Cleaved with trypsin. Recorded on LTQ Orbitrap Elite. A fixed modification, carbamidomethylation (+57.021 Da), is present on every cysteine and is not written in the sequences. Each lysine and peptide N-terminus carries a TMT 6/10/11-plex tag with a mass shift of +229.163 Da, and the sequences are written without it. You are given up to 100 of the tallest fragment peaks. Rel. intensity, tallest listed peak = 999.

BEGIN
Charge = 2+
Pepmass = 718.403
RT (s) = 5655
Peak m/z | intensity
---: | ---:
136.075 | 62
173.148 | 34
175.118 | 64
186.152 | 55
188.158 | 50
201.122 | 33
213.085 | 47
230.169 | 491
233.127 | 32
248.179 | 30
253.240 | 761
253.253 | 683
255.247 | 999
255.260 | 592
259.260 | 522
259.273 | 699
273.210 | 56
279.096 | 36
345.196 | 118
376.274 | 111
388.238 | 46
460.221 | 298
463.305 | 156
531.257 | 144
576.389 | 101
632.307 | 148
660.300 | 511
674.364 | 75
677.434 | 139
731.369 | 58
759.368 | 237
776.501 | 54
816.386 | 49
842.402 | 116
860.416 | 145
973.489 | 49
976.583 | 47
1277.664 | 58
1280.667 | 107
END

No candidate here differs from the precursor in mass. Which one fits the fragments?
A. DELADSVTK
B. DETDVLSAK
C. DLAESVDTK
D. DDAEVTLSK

Answer: D, DDAEVTLSK.

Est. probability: 99%
Peak identities:
m/z 660.300: b4
m/z 230.169: cleaved tag
m/z 460.221: b2
m/z 759.368: b5
m/z 463.305: y2
m/z 632.307: a4
m/z 860.416: b6
m/z 531.257: b3
m/z 677.434: y4
m/z 345.196: b1
m/z 842.402: b6-18
m/z 376.274: y1
m/z 576.389: y3
m/z 731.369: a5
m/z 776.501: y5
m/z 973.489: b7
m/z 976.583: y7